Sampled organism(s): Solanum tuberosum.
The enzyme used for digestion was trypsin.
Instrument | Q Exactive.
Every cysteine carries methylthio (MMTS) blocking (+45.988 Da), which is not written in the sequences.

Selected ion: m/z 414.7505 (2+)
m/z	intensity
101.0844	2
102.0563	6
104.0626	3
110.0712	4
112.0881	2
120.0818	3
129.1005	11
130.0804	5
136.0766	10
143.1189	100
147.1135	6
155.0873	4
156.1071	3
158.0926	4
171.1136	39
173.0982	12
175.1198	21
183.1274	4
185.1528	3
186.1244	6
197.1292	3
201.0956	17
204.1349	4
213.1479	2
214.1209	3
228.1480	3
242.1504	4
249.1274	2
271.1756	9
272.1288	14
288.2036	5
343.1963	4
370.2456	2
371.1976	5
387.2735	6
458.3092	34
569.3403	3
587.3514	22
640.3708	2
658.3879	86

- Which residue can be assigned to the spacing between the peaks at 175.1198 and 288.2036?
  The step is 113.0838; leucine or isoleucine (L/I) has residue mass 113.0841 and matches it.

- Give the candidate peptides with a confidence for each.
  #1 IGAEGILR	probable, 95%

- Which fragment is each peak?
  175.1198: y1 | 288.2036: y2 | 458.3092: y4 | 587.3514: y5 | 658.3879: y6 | 171.1136: b2 | 242.1504: b3 | 371.1976: b4 | 158.0926: y1-NH3 | 271.1756: y2-NH3 | 569.3403: y5-H2O | 640.3708: y6-H2O | 143.1189: a2 | 343.1963: a4 | 102.0563: immonium E | 112.0881: immonium R-NH3

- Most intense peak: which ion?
  The signal at m/z 143.1189 corresponds to a2, namely the first 2 residues (IG), charge 1+, minus CO.